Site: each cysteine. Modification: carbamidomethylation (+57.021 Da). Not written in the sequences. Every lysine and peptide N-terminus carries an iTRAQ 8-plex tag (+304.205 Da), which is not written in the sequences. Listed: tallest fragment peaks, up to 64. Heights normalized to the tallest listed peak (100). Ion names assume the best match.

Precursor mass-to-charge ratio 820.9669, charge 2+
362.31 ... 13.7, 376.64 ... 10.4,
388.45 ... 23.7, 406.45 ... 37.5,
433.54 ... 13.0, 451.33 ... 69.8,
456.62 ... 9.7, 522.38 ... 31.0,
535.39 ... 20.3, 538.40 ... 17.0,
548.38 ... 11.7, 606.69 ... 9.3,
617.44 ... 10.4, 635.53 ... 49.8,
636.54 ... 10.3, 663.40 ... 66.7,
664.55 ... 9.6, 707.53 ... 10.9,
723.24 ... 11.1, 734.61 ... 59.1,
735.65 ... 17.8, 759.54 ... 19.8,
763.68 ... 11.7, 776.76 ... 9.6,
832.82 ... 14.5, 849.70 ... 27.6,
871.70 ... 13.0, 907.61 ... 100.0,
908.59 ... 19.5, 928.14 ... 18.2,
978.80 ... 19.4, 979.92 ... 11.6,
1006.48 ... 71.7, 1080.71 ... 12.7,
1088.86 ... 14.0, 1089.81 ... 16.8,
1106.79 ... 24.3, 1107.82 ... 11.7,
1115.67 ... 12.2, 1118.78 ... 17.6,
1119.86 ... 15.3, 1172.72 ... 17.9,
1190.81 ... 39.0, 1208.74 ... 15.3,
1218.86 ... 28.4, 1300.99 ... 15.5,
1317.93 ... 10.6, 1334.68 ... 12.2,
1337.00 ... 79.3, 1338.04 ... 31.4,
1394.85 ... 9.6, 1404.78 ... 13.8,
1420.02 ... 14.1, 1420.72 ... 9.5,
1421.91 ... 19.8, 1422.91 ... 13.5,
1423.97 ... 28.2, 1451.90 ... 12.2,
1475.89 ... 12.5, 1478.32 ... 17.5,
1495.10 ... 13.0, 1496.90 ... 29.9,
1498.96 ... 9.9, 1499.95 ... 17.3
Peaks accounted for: 406.45 = b(1), 451.33 = y(1), 522.38 = y(2), 535.39 = b(2), 617.44 = y(3)-H2O, 635.53 = y(3) or a(3), 663.40 = b(3), 664.55 = b(3) isotope, 734.61 = y(4), 735.65 = y(4) isotope, 849.70 = y(5), 907.61 = b(5), 908.59 = b(5) isotope, 978.80 = y(6), 979.92 = y(6) isotope, 1006.48 = b(6), 1106.79 = y(7), 1107.82 = y(7) isotope, 1172.72 = b(8)-H2O, 1190.81 = b(8)
Call: TEQEDVLAK
Confidence: 0.99
Alternative assignments: none found
Modifications: only the fixed ones
Backbone bonds with an ion: 8 of 8
Residues whose order the peaks leave open: none

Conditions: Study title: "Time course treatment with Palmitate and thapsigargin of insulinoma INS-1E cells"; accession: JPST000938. This one is from Rattus rattus. Recorded for this sample: material: INS-1E insulinoma cells; strain: INS-1E. enzyme=trypsin. Fragmentation was carried out by CID, with LTQ Orbitrap Velos as the instrument. MS2 resolution: low (0.5 m/z tolerance).